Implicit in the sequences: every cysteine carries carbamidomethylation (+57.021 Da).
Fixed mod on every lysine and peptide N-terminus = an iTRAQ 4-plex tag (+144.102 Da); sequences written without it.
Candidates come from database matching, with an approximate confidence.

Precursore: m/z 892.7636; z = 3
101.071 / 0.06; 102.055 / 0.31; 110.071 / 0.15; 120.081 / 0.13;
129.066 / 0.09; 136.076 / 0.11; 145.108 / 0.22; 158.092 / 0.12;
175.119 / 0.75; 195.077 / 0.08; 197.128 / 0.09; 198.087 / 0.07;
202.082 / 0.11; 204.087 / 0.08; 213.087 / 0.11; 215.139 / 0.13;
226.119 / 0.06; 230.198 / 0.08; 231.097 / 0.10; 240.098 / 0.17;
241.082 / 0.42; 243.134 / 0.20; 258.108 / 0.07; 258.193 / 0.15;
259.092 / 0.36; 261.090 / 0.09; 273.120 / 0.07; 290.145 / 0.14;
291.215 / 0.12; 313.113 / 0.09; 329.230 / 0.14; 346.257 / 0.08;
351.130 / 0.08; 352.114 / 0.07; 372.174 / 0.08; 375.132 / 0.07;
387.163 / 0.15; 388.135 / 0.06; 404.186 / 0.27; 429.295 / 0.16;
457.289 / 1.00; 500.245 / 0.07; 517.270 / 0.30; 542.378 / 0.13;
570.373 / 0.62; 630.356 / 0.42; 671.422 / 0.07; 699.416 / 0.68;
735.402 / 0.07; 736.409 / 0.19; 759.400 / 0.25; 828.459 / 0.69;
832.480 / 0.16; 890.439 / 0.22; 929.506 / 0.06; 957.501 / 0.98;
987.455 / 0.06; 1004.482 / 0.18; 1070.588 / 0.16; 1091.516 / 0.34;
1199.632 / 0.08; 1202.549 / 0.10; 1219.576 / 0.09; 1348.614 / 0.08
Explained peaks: 175.119: y1 +R | 290.145: y2 +D | 404.186: y3 +N | 517.270: y4 +L | 630.356: y5 +L | 759.400: y6 +E | 890.439: y7 +M | 1004.482: y8 +N | 1091.516: y9 +S | 1219.576: y10 +Q | 1348.614: y11 +E | 258.193: b1 +I | 329.230: b2 +A | 457.289: b3 +Q | 570.373: b4 +L | 699.416: b5 +E | 828.459: b6 +E | 957.501: b7 +E | 1070.588: b8 +L | 1199.632: b9 +E | 158.092: y1-NH3 | 273.120: y2-NH3 | 387.163: y3-NH3 | 500.245: y4-NH3 | 987.455: y8-NH3 | 1202.549: y10-NH3 | 230.198: a1 | 429.295: a3 | 542.378: a4 | 671.422: a5 | 929.506: a7 | 202.082: internal-SN | 215.139: internal-LE-CO | 231.097: internal-EE-CO | 240.098: internal-EQ-H2O | 241.082: internal-EE-H2O | 243.134: internal-LE | 258.108: internal-EQ | 259.092: internal-EE | 261.090: internal-ME | 372.174: internal-LEE | 375.132: internal-NME | 388.135: internal-EEE | 101.071: Imm-Q | 102.055: Imm-E | 145.108: whole tag
Suggested sequence: IAQLEEELEEEQSNMELLNDR
Conf.: 99%
Other contenders: none found
Modified residues: only the fixed ones
Formula: C108[13C]3H182N29[15N]O44S
Calculated mass: 2675.2718 Da
Explained intensity: 86%
Bond coverage: 20 of 20
Protein match: Myosin-10 (Myh10, Q61879)
Location: 1738-1758
Species: Mus musculus
Stretches of unproven order: none

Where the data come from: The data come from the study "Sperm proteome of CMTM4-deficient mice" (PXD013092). The specimen is from Mus musculus. The sample: material: sperm; itraq mix: Cmtm4 knockout and wild type. Enzyme: trypsin. Measurements were performed with Q Exactive as the instrument.